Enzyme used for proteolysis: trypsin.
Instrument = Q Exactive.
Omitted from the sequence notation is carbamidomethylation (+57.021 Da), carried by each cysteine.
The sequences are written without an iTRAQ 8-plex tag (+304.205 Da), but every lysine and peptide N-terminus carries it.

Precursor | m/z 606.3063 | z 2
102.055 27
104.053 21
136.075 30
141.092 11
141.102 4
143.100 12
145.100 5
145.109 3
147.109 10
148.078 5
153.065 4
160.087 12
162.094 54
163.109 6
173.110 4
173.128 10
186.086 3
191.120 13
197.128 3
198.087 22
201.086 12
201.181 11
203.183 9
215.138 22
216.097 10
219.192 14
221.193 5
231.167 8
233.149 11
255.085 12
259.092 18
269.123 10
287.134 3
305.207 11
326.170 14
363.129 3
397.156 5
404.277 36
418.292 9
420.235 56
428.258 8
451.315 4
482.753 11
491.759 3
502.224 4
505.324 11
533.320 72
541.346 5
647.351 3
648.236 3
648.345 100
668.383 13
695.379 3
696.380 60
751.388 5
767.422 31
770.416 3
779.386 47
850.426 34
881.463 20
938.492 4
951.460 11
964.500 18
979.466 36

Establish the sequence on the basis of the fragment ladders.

The 2+ precursor ion, m/z 606.3063, has neutral mass 1210.598 Da.

From a start of one proton (1.007), the b ions read from the N-terminal end:
b1 404.277: +403.270 = V with the terminal +304.21
b2 533.320: +129.043 = E
b3 648.345: +115.025 = D
b4 779.386: +131.041 = M
b5 850.426: +71.040 = A
b6 979.466: +129.040 = E
From the last b ion to the whole peptide (MH+, less water): 214.13 = a gap (could be L/I + T, in either order)

From these steps alone: VEDMAE{214.13}.

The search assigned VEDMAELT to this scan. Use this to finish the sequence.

214.13 = LT (calculated 214.132)
The peptide's calculated mass is 1210.606 Da.

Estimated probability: 98%
Ion assignments: 102.055 y1-H2O; 104.053 immonium M; 215.138 y2-H2O; 233.149 y2; 404.277 b1; 505.324 a2; 533.320 b2; 648.345 b3; 751.388 a4; 779.386 b4; 850.426 b5; 979.466 b6